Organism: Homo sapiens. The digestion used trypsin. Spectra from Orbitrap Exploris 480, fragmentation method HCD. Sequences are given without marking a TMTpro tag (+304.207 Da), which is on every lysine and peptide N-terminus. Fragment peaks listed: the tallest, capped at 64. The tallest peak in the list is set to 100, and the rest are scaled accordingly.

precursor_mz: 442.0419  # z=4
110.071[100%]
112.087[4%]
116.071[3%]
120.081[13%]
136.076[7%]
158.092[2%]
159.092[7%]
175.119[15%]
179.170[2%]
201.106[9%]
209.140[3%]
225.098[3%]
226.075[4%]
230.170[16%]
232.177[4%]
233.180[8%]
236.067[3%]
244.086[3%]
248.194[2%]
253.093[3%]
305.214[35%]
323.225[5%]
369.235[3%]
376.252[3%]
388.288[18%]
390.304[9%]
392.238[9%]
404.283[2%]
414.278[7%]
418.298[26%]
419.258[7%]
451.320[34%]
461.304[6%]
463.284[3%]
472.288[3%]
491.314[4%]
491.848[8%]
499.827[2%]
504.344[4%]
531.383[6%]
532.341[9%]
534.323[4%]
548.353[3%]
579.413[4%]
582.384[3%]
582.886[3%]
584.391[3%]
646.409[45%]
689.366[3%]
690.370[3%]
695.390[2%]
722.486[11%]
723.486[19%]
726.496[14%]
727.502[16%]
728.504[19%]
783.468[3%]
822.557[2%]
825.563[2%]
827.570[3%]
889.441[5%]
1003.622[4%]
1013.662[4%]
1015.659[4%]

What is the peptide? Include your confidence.
LIDHVKK (confidence 98%)

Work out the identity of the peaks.
imm(H) 110.07, b3 646.41, intact tag 305.21, y1 451.32, b1 418.30, b4^2+ 392.24, a1 390.30, y3^2+ 491.85, b2 531.38, int(DH) 253.09, b4 783.47, int(DH-CO) 225.10